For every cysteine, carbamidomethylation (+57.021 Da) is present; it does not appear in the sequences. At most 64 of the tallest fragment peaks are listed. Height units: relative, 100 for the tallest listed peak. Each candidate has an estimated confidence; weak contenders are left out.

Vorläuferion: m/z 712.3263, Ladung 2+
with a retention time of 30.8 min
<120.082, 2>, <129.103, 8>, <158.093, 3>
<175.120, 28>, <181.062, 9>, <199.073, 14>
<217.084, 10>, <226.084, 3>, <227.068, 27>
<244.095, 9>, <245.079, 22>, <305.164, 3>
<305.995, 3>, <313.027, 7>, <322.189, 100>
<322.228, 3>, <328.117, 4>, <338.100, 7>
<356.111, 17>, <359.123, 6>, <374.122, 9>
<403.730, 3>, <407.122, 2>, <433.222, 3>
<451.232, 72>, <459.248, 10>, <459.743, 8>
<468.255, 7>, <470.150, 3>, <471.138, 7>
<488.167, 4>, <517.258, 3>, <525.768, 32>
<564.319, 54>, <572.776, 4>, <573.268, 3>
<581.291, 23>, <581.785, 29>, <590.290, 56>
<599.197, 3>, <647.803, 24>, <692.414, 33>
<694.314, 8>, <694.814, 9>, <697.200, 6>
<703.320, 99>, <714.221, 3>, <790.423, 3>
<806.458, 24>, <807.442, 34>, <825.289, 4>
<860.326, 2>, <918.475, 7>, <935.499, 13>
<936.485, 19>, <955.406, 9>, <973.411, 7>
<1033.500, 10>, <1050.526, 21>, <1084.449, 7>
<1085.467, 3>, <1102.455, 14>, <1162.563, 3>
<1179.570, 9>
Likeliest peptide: EDENEN(deam)KIEFR
Confidence in the match: 98%
Modifications: deamidation on N6
Chemical formula: C59H90N16O25
Backbone bonds with an ion: 10 of 10
Protein match: BTB/POZ domain-containing protein KCTD3 (KCTD3, Q9Y597)
Protein positions: 744-754
Neutral mass: 1422.638 Da
Fragment matches:
322.189  y2
703.320  precursor-18^2
451.232  y3
590.290  y9^2
564.319  y4
807.442  y6
692.414  y5
525.768  y8^2
175.120  y1
227.068  b2-18
647.803  y10^2
245.079  b2
1050.526  y8
936.485  y7
356.111  b3-18
1102.455  b9
217.084  a2
1033.500  y8-17
244.095  EN internal
374.122  b3
955.406  b8-18
1179.570  y9
459.743  y7-18^2
1084.449  b9-18
973.411  b8
918.475  y7-18
471.138  b4-17
359.123  DEN internal
488.167  b4
433.222  y3-18
470.150  b4-18
517.258  y8-17^2
599.197  b5-18
158.093  y1-17
226.084  EN-18 internal
305.164  y2-17
714.221  b6-18
860.326  b7
120.082  imm(F)

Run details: Organism(s): Homo sapiens. Note that fragmentation was by HCD.